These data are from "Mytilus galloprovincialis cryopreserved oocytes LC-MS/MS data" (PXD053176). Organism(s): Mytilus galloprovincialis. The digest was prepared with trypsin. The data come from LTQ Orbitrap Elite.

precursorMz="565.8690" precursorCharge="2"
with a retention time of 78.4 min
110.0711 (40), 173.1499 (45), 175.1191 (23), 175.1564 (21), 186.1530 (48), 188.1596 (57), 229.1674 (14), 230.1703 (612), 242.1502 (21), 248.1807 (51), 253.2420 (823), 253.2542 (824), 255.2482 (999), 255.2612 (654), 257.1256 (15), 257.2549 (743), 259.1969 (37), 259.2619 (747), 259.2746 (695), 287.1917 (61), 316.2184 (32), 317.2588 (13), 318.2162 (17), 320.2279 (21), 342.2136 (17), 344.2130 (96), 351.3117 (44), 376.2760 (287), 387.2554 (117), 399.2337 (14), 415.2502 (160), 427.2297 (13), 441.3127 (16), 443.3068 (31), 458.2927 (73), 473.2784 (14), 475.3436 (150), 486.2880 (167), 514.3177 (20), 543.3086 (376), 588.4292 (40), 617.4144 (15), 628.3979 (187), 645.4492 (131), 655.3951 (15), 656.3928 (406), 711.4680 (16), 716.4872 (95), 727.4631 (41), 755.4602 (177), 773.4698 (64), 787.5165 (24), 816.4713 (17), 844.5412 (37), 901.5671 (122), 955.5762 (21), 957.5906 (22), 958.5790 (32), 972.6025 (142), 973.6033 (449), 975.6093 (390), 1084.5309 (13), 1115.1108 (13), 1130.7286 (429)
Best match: [TMT6plex]-GGAAGLVK[TMT6plex], 99%
Modifications: a TMT 6/10/11-plex tag on the N-terminus and a TMT 6/10/11-plex tag on K8
Calculated mass: 1129.7225 Da
From protein: GH3 domain-containing protein (MGAL_10B005434, A0A8B6HM57)
Taxon: Mytilus galloprovincialis
Observed mass: 1129.723 Da
Ion assignments:
110.0711 (40) n/a, 173.1499 (45) n/a, 175.1191 (23) n/a, 175.1564 (21) n/a, 186.1530 (48) n/a, 188.1596 (57) n/a, 229.1674 (14) n/a, 230.1703 (612) cleaved tag, 242.1502 (21) int. AGL, 248.1807 (51) n/a, 253.2420 (823) n/a, 253.2542 (824) n/a, 255.2482 (999) n/a, 255.2612 (654) n/a, 257.1256 (15) int. GAAG, 257.2549 (743) n/a, 259.1969 (37) a1, 259.2619 (747) n/a, 259.2746 (695) n/a, 287.1917 (61) b1, 316.2184 (32) a2, 317.2588 (13) n/a, 318.2162 (17) n/a, 320.2279 (21) n/a, 342.2136 (17) n/a, 344.2130 (96) b2, 351.3117 (44) n/a, 376.2760 (287) y1, 387.2554 (117) a3, 399.2337 (14) n/a, 415.2502 (160) b3, 427.2297 (13) n/a, 441.3127 (16) n/a, 443.3068 (31) n/a, 458.2927 (73) a4, 473.2784 (14) n/a, 475.3436 (150) y2, 486.2880 (167) b4, 514.3177 (20) n/a, 543.3086 (376) b5, 588.4292 (40) y3, 617.4144 (15) n/a, 628.3979 (187) a6, 645.4492 (131) y4, 655.3951 (15) n/a, 656.3928 (406) b6, 711.4680 (16) n/a, 716.4872 (95) y5, 727.4631 (41) a7, 755.4602 (177) b7, 773.4698 (64) n/a, 787.5165 (24) y6, 816.4713 (17) n/a, 844.5412 (37) y7, 901.5671 (122) n/a, 955.5762 (21) n/a, 957.5906 (22) n/a, 958.5790 (32) n/a, 972.6025 (142) n/a, 973.6033 (449) n/a, 975.6093 (390) n/a, 1084.5309 (13) n/a, 1115.1108 (13) n/a, 1130.7286 (429) parent